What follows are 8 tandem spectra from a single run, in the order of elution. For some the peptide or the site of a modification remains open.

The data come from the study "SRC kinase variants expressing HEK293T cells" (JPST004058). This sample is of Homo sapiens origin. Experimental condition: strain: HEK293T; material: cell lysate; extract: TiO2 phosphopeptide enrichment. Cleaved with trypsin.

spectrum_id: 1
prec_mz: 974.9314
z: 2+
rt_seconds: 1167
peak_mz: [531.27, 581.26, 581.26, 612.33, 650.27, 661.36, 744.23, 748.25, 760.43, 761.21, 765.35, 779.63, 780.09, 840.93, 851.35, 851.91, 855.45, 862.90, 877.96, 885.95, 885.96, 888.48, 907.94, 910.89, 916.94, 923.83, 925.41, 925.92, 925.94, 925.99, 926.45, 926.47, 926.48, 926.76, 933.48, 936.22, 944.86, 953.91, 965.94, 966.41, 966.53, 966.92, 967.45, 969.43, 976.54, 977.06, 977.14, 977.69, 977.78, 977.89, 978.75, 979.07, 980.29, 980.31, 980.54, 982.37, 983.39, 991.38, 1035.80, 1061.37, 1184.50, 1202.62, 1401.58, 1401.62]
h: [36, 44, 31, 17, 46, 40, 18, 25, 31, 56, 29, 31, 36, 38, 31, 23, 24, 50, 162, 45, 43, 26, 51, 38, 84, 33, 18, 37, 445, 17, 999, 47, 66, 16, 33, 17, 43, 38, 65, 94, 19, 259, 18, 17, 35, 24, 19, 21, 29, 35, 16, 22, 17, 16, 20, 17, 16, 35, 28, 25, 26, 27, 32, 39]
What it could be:
  TRS[Phospho]RS[Phospho]PESQVIGENTK | likely
  T[Phospho]RSRS[Phospho]PESQVIGENTK | long shot
Protein's organism: Homo sapiens; Neutral mass: 1947.848 Da
Peak assignments (best match):
ion	m/z
b4	581.26
b5-H3PO4	650.27
y6	661.36
b5	748.25
y7	760.43
b14 2+	851.35
y8	888.48
precursor-H3PO4 2+	925.94
precursor-H2O 2+	965.94
precursor-NH3 2+	966.41
b8	1061.37
b11	1401.58

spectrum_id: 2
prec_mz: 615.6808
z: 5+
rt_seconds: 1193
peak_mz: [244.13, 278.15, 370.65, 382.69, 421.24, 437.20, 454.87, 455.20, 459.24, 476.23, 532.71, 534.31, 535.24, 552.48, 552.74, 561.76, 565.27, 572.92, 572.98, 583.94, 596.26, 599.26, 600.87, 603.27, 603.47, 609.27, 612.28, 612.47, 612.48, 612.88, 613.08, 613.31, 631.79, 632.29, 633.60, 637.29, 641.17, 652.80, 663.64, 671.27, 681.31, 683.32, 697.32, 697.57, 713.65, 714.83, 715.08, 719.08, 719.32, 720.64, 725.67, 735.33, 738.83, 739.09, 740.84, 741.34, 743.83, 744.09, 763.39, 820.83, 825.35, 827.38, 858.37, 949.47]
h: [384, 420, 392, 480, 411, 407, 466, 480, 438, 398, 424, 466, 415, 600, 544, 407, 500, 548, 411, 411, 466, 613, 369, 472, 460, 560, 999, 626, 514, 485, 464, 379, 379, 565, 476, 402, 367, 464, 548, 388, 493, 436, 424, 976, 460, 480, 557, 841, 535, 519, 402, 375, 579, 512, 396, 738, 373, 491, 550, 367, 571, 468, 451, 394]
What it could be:
  NSSYVHGGVDASGKPQEAVY[Phospho]GQNDIHHK | toss-up
Neutral mass: 3073.368 Da
Peak assignments:
ion	m/z
y4	534.31
b11-H2O 2+	535.24
y9 2+	596.26
precursor-NH3 5+	612.28
precursor-NH3 5+ isotope	612.47
b6-NH3	671.27
y11 2+	681.31
y6	763.39
y14 2+	858.37

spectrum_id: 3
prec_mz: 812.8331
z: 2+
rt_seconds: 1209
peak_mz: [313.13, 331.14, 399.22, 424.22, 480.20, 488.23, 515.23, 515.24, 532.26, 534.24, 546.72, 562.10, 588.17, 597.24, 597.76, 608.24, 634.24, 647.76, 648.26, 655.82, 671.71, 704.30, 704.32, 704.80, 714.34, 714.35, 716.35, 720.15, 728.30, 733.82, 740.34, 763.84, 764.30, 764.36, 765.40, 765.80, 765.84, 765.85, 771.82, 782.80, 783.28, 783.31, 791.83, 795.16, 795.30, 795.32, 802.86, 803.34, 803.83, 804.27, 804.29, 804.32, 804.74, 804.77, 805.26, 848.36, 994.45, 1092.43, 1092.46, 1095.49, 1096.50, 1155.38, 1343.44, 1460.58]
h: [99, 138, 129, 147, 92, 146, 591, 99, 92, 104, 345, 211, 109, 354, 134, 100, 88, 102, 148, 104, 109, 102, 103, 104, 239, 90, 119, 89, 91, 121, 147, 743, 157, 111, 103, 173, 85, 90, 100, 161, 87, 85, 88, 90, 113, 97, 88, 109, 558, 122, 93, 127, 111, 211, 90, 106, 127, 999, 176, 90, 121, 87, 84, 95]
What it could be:
  GC[Carbamidomethyl]LTTPNS[Phospho]PSMHSR | very likely
Matched intensity: 48%; Cleavages seen: 5 of 13; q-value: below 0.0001; Protein's organism: Homo sapiens; Neutral mass: 1623.652 Da; Order not shown by the fragments: G1-C2, P6-S8, P9-R14
Peak assignments:
ion	m/z
b3-H2O	313.13
b3	331.14
b5-H2O	515.23
y9 2+	546.72
y10 2+	597.24
y11 2+	647.76
y11 2+ isotope	648.26
y12 2+	704.30
y12 2+ isotope	704.80
y6	714.34
precursor-H3PO4 2+	763.84
precursor-H2O 2+	803.83
precursor-NH3 2+	804.32
y9-H3PO4	994.45
y9	1092.43
y10-H3PO4	1095.49
y10-H3PO4 isotope	1096.50

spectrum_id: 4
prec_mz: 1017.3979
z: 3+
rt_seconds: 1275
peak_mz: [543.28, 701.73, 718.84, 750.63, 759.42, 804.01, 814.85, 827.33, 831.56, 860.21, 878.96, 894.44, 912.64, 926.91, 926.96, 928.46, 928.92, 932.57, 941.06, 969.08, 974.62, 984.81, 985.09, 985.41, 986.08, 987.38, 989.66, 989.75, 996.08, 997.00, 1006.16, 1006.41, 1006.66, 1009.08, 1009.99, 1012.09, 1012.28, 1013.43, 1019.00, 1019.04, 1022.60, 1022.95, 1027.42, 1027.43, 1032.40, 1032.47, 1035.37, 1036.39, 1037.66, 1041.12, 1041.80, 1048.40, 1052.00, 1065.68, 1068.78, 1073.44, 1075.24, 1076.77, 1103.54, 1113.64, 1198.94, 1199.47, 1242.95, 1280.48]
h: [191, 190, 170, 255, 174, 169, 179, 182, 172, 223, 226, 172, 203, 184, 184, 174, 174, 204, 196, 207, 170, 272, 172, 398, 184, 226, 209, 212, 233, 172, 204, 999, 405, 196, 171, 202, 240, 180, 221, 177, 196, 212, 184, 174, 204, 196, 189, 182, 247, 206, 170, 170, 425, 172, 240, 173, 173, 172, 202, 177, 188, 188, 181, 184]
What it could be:
  ASHPTAESSSEQGASEADIDSDSGYC[Carbamidomethyl]S[Phospho]PK | long shot
  DC[Carbamidomethyl]DLQEDVEAC[Carbamidomethyl]Y[Phospho]NC[Carbamidomethyl]GRGGHIAKDC[Carbamidomethyl]K | long shot
  ASHPTAESSSEQGASEADIDS[Phospho]DSGYC[Carbamidomethyl]SPK | long shot
  ASHPTAESSSEQGASEADIDSDSGY[Phospho]C[Carbamidomethyl]SPK | long shot
Neutral mass: 3049.172 Da
Peak assignments (best match):
ion	m/z
y19 2+	1048.40

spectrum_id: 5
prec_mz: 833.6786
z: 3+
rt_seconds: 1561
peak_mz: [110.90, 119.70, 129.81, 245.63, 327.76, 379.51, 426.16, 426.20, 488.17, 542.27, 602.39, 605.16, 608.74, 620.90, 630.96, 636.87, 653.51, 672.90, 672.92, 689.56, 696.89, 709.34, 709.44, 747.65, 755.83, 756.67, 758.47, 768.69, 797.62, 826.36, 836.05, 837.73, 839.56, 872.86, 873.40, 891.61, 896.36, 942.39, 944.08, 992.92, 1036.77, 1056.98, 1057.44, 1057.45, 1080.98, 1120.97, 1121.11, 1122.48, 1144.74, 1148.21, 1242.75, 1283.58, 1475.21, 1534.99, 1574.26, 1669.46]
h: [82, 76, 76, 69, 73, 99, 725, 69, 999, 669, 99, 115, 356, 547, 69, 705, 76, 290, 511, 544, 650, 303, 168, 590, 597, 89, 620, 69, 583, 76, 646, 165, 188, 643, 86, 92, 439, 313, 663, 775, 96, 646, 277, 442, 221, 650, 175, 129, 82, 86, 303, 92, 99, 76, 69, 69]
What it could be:
  EEGAGATEPEYY[Phospho]HYIPPAHC[Carbamidomethyl]K | long shot
  EEGAGATEPEY[Phospho]YHYIPPAHC[Carbamidomethyl]K | long shot
  EEGAGATEPEYYHY[Phospho]IPPAHC[Carbamidomethyl]K | long shot
Neutral mass: 2498.014 Da
Peak assignments (best match):
ion	m/z
b5-H2O	426.16
y6	709.34
y19 3+	747.65
y14 2+	942.39
b17 2+	992.92
y19 2+	1120.97

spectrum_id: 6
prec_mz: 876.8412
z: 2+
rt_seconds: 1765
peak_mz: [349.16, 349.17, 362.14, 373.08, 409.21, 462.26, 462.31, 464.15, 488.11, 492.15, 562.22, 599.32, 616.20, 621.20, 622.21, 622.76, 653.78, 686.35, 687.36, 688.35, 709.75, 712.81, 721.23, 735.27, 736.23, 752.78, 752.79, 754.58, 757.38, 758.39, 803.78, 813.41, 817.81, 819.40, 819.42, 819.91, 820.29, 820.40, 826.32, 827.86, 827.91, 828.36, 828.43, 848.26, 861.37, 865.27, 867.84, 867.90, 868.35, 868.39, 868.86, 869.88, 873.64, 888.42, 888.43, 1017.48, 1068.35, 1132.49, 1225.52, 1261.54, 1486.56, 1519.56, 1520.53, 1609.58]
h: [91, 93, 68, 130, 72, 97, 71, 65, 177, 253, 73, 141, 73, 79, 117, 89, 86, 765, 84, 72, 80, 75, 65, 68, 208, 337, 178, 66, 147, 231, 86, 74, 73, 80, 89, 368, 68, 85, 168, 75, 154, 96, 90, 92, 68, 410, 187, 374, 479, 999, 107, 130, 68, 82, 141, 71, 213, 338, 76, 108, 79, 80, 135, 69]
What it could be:
  TFY[Phospho]EDEMASHLDSK | near certain
Matched intensity: 48%; Cleavages seen: 13 of 13; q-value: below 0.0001; Protein's organism: Homo sapiens; Neutral mass: 1751.668 Da; Order not shown by the fragments: none
Peak assignments:
ion	m/z
y3	349.17
internal-Y[Phospho]E	373.08
y4	462.26
a3	464.15
internal-Y[Phospho]ED	488.11
b3	492.15
y5	599.32
b4	621.20
y11-NH3 2+	622.76
y6	686.35
b5	736.23
y12 2+	752.79
y7	757.38
b13 2+	803.78
y13-NH3 2+	817.81
y13 2+	826.32
precursor-H3PO4 2+	827.86
precursor-H3PO4 2+ isotope	828.36
b6	865.27
precursor-H2O 2+	867.84
precursor-NH3 2+	868.35
y8	888.42
y9	1017.48
y10	1132.49
y11	1261.54
y12-H2O	1486.56
b12	1519.56

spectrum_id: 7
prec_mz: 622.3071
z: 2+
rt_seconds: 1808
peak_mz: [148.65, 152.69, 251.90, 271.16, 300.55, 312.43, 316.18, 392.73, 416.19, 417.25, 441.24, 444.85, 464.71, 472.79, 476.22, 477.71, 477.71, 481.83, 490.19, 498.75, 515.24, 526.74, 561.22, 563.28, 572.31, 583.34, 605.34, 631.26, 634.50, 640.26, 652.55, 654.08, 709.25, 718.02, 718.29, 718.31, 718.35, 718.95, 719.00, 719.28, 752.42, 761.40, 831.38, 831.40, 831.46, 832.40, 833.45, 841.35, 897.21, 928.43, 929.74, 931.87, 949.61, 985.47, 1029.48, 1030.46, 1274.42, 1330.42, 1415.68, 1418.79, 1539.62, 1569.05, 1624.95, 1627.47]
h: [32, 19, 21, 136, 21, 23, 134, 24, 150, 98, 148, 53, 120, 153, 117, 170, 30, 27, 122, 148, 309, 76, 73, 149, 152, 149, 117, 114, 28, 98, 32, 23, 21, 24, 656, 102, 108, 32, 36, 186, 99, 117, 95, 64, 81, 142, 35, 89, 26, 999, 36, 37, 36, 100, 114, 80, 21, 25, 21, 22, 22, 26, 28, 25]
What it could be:
  TLTPISAAY[Phospho]AR | near certain
Matched intensity: 41%; Cleavages seen: 5 of 10; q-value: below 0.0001; Protein's organism: Homo sapiens; Neutral mass: 1242.600 Da; Order not shown by the fragments: T1-L2, A7-R11
Peak assignments:
ion	m/z
b3	316.18
y7 2+	416.19
y8 2+	464.71
y9 2+	515.24
y5	631.26
y6	718.29
y7	831.38
y8	928.43
y9	1029.48

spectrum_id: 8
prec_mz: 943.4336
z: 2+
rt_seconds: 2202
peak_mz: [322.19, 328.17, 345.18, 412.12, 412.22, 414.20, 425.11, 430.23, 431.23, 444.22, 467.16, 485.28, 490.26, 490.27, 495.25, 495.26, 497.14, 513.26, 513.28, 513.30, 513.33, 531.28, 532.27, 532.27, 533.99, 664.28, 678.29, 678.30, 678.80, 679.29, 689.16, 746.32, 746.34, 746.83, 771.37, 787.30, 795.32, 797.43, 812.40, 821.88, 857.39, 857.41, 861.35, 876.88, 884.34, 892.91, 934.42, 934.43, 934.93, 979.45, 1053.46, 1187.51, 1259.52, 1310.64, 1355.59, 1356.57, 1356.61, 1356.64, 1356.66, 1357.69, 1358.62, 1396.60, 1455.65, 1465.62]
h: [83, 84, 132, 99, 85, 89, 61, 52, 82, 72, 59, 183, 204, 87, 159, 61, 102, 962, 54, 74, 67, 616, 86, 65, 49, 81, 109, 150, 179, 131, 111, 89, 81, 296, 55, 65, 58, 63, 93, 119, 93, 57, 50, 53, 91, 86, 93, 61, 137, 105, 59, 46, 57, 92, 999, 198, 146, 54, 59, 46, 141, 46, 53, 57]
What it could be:
  TAATSVPAY[Phospho]EPLDSLDR | very likely
Matched intensity: 49%; Cleavages seen: 7 of 16; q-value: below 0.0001; Protein's organism: Homo sapiens; Neutral mass: 1884.853 Da; Order not shown by the fragments: S5-V6, P7-A8, Y9-D13, S14-R17
Peak assignments:
ion	m/z
b4	345.18
b5-H2O	414.20
y4	490.26
b6-H2O	513.26
b6	531.28
y11 2+	678.30
y11 2+ isotope	678.80
y7-H2O	797.43
y14 2+	821.88
y15 2+	857.39
y16 2+	892.91
precursor-H2O 2+	934.42
precursor-NH3 2+	934.93
y9	1187.51
y11	1355.59
b13	1396.60
b14-H2O	1465.62